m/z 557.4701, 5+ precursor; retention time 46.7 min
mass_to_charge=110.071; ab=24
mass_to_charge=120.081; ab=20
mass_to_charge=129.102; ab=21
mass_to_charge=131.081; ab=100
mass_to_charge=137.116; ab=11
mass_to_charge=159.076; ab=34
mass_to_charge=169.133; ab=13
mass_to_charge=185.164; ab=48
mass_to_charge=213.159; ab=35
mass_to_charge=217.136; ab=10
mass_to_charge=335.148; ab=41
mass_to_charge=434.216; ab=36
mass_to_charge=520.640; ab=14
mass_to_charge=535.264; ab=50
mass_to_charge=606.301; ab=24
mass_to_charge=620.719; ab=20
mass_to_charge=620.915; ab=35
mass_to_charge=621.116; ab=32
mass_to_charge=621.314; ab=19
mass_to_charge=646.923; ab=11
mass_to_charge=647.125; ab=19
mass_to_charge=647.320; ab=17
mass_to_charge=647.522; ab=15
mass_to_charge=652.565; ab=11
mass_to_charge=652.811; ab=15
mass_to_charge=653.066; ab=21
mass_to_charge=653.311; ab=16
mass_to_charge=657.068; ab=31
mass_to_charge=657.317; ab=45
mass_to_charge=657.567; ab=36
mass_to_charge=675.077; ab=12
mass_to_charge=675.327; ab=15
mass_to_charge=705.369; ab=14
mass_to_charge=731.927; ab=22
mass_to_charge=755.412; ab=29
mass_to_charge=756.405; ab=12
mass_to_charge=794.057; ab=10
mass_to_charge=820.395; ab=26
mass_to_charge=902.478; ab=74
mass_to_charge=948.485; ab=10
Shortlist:
1) SANMDHWQQRFPTHVKDVATVC(cam)R	very likely, 90%
PTMs: carbamidomethylation on C22; Molecular formula: C119H183N39O35S2; Matched intensity: 37%; From protein: Methionine adenosyltransferase 2 subunit beta (MAT2B, Q9NZL9); Location: 210-232; Protein's organism: Homo sapiens; Order not fixed by the main ion series: S1-A2, N3-M4, D5-V15, C22-R23
Interpreted peaks: immonium H 110.071, immonium F 120.081, a2 131.081, b2 159.076, y2 335.148, y3 434.216, y4 535.264, y5 606.301, y6 705.369, y19(3+) 794.057, y7 820.395, y8 948.485

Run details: The sample was prepared from Homo sapiens. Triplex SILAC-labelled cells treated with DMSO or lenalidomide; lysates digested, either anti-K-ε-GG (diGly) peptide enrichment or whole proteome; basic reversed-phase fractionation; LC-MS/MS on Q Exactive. Conditions of this sample: extract: whole proteome; method: triplex SILAC (light/medium/heavy), basic reversed-phase fractionation, Q Exactive; silac mix: light lenalidomide 1 uM, medium lenalidomide 10 uM, heavy DMSO; fraction: 14. Digestion enzyme: trypsin. Acquired with HCD fragmentation.